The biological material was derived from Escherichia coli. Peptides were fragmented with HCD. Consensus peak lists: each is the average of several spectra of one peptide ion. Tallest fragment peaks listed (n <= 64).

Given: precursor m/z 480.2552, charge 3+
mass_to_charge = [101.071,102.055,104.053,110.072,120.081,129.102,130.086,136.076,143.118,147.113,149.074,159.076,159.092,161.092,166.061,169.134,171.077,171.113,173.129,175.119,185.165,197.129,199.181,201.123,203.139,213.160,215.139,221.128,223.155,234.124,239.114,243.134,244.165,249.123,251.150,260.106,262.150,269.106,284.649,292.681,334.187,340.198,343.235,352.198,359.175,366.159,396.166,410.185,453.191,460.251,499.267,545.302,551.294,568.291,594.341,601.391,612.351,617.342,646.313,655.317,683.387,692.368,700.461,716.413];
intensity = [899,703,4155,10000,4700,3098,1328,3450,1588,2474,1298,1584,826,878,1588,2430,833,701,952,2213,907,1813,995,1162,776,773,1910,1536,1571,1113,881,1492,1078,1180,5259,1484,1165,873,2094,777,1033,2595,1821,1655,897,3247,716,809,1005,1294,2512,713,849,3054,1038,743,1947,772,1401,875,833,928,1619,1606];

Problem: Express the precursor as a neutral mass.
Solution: 1437.744 Da, obtained as 3 × (m/z − 1.00728).

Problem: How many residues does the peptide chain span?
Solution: The peptide has 13 residues.

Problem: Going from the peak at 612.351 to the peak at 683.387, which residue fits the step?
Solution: The difference is 71.036, which corresponds to alanine (A), residue mass 71.037.

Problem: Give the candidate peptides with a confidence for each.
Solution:
1. IHTFIATSPMHIA (confidence 0.99)

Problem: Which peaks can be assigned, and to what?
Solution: imm(M) at 104.053 | imm(H) at 110.072 | imm(F) at 120.081 | y2 at 203.139 | TF-28 internal at 221.128 | a2 at 223.155 | HT internal at 239.114 | TF internal at 249.123 | b2 at 251.150 | MH internal at 269.106 | y5^2 at 284.649 | b3-18 at 334.187 | y3 at 340.198 | b3 at 352.198 | PMH internal at 366.159 | SPMH internal at 453.191 | b4 at 499.267 | y5 at 568.291 | b5-18 at 594.341 | b5 at 612.351 | y6 at 655.317 | b6 at 683.387

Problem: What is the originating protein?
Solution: 2-isopropylmalate synthase (leuA, P09151), residues 96 to 108.

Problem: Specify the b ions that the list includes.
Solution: b2, b3, b4, b5 and b6.